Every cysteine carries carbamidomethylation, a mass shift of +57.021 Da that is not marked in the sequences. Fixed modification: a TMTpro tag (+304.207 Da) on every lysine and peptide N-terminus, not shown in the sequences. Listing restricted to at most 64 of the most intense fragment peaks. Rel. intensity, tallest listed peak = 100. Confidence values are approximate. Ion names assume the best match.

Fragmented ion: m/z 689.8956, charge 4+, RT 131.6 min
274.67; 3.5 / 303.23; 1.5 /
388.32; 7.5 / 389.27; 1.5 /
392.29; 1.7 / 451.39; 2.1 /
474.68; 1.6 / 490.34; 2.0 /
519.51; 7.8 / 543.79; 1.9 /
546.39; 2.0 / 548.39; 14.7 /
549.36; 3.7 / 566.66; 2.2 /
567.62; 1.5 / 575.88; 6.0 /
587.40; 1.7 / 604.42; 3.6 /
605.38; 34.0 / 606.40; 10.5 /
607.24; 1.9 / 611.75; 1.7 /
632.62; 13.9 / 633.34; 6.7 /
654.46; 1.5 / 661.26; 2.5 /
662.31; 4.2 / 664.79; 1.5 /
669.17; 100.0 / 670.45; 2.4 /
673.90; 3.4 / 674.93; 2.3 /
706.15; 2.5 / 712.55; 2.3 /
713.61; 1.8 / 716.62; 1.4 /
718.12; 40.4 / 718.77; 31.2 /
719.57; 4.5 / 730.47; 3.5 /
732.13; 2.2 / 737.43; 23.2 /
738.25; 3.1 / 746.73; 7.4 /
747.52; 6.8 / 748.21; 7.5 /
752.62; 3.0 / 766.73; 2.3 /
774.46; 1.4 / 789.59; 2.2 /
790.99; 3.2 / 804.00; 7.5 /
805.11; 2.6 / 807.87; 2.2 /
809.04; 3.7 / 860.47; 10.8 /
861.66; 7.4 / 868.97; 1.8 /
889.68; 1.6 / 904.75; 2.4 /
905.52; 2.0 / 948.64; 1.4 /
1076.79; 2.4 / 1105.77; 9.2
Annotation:
  451.39 y1
  548.39 y2
  549.36 y2 iso1
  605.38 y3
  606.40 y3 iso1
  632.62 b9(2+)
  730.47 b4
  737.43 b11-H2O(2+)
  860.47 b13(2+)
  1076.79 b14(2+)
Sequence: SPQISMSDIDLN[Deamidated]LKGPK (confidence 95%)
Modified residues: deamidation on N12
Monoisotopic mass: 2755.5612 Da
Cleavages seen: 6 of 16
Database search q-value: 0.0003
Source protein: Neuroblast differentiation-associated protein AHNAK (AHNAK, Q09666)
Protein positions: 4516-4532
Residues whose order the peaks leave open: S1-I4, S5-I9, D10-L13

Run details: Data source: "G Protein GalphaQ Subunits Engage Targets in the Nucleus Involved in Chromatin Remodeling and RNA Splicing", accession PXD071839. Taxon: Homo sapiens. Proteins were cut into peptides with trypsin. The mass spectrometer used was Orbitrap Fusion, with CID as the fragmentation method. Fragment m/z values are accurate only to about 0.5.